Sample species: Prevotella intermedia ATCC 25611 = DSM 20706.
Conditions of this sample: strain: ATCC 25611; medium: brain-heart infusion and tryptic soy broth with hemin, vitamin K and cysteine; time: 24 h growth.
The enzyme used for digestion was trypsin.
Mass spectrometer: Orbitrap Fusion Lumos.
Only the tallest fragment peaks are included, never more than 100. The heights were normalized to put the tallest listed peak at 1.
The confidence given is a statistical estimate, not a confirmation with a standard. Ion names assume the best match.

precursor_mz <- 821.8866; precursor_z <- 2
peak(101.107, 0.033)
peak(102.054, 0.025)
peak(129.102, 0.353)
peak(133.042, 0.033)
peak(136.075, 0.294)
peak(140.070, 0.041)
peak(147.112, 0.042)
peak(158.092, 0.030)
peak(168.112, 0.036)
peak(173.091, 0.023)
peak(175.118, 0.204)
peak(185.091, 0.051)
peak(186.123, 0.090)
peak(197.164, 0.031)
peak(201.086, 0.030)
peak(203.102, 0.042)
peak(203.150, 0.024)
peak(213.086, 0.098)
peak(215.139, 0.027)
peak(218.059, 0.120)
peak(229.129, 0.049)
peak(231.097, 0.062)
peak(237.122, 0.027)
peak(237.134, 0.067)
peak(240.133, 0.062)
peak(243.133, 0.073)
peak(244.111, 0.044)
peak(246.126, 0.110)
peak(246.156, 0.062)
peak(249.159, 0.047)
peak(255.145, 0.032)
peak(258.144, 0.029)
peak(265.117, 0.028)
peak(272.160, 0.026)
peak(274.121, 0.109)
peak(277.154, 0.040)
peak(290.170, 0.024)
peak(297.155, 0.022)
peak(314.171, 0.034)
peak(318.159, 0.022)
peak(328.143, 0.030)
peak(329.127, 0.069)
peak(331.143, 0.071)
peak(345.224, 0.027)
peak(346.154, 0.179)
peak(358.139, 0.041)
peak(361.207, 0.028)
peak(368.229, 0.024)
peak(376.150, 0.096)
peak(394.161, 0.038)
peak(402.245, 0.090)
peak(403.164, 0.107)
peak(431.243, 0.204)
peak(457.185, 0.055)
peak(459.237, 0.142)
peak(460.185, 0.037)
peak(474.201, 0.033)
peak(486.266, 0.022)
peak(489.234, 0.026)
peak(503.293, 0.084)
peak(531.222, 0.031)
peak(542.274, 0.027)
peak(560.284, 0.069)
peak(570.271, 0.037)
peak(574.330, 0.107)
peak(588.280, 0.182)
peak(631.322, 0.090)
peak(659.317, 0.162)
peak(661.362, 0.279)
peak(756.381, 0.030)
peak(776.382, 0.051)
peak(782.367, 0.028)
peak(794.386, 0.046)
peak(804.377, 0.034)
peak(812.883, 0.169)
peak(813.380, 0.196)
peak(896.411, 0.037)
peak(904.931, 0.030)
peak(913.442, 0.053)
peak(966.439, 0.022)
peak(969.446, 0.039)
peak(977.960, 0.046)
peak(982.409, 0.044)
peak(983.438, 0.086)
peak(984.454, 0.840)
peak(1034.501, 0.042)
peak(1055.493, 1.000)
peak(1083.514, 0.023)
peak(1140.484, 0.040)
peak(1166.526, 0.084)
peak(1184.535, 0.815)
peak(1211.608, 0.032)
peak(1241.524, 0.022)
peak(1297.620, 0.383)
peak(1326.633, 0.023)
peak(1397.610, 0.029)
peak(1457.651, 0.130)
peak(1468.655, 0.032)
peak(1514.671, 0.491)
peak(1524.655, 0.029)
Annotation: y1 +R (175.118), y2 +A (246.156), y3 +V (345.224), y4 +G (402.245), y5 +T (503.293), y6 +A (574.330), y7 +S (661.362), y9 +YC[Carbamidomethyl] (984.454), y10 +A (1055.493), y11 +E (1184.535), y12 +L (1297.620), y13 +C[Carbamidomethyl] (1457.651), y14 +G (1514.671), b2 +KG (186.123), b3 +C[Carbamidomethyl] (346.154), b4 +L (459.237), b5 +E (588.280), b6 +A (659.317), b8 +YC[Carbamidomethyl] (982.409), b10 +SA (1140.484), b11 +T (1241.524), b13 +GV (1397.610), b14 +A (1468.655), y1-NH3 (158.092), y2-NH3 (229.129), y5-NH3 (486.266), y9-H2O (966.439), y11-H2O (1166.526), b2-H2O (168.112), b3-H2O (328.143), b3-NH3 (329.127), b5-H2O (570.271), b7-H2O (804.377), a1 (101.107), a3 (318.159), a4 (431.243), a5 (560.284), a6 (631.322), parent-H2O++ (812.883), parent-NH3++ (813.380), internal AT (173.091), internal EA (201.086), internal LE-CO (215.139), internal GC[Carbamidomethyl] (218.059), internal TGV-H2O (240.133), internal LE (243.133), internal C[Carbamidomethyl]L-CO (246.126), internal TGV (258.144), internal C[Carbamidomethyl]L (274.121), internal LEA (314.171), internal GC[Carbamidomethyl]L (331.143), internal C[Carbamidomethyl]LE (403.164), internal GC[Carbamidomethyl]LE (460.185), internal C[Carbamidomethyl]LEA (474.201), immonium E (102.054), immonium C(cam) (133.042), immonium Y (136.075)
Proposed peptides:
1. KGC[Carbamidomethyl]LEAYC[Carbamidomethyl]SATGVAR | 99%
Mods: carbamidomethylation on C3 and carbamidomethylation on C8; Calculated monoisotopic mass: 1641.7603 Da; Mass error: -1.0 ppm; Intensity explained: 79%; Backbone bonds with an ion: 13 of 14; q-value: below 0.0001